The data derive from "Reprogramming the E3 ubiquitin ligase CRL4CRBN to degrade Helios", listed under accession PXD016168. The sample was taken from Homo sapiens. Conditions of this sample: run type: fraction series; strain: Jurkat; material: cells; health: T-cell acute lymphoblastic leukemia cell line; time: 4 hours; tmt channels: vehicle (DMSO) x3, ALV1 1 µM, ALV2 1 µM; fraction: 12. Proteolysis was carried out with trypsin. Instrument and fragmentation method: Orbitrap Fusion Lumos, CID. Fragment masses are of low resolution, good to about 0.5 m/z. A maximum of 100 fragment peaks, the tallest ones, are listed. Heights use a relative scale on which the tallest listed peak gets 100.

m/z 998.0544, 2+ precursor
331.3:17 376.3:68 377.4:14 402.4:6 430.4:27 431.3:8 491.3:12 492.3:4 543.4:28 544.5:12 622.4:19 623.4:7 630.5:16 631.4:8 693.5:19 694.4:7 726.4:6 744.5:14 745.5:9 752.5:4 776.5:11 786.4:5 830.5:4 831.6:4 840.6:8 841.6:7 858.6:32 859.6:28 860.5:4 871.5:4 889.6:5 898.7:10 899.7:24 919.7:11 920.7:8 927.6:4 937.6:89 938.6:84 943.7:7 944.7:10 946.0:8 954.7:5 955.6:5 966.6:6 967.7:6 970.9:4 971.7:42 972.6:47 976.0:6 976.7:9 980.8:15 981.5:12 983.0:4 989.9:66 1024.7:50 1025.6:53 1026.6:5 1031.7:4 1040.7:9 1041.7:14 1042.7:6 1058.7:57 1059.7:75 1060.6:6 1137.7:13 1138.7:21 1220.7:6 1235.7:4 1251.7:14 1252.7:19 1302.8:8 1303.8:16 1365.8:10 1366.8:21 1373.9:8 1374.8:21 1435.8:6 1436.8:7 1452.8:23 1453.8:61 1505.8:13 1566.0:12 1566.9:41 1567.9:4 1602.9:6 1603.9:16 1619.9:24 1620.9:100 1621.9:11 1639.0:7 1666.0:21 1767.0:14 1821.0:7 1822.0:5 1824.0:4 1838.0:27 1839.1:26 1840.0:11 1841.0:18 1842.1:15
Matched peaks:
mz,ion
376.3,y1
491.3,y2
622.4,y3
693.5,y4
937.6,y6
1024.7,y7
1137.7,y8
1251.7,y9
1365.8,y10
1452.8,y11
1566.0,y12
331.3,b1
430.4,b2
543.4,b3
630.5,b4
744.5,b5
858.6,b6
971.7,b7
1058.7,b8
1302.8,b10
1373.9,b11
1619.9,b13
1435.8,y11-17
726.4,b5-18
954.7,b7-17
1040.7,b8-18
1041.7,b8-17
1138.7,b9-17
1602.9,b13-17
402.4,a2
830.5,a6
943.7,a7
840.6,b6-18 or y5
377.4,y1 isotope
431.3,b2 isotope
492.3,y2 isotope
544.5,b3 isotope
623.4,y3 isotope
631.4,b4 isotope
694.4,y4 isotope
1042.7,b8-17 isotope
1436.8,y11-17 isotope
Likeliest peptide: (+229.16)-TVLSNNLSPFAMDK(+229.16)
Estimated confidence: 99%
Also possible: none
Elemental formula: C83[13C]8H149N19[15N]2O26S | Error: +1.5 ppm | Intensity explained: 42% | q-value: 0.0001 | Protein: Histone acetyltransferase p300 (EP300, Q09472) | Precursor neutral mass: 1994.094 Da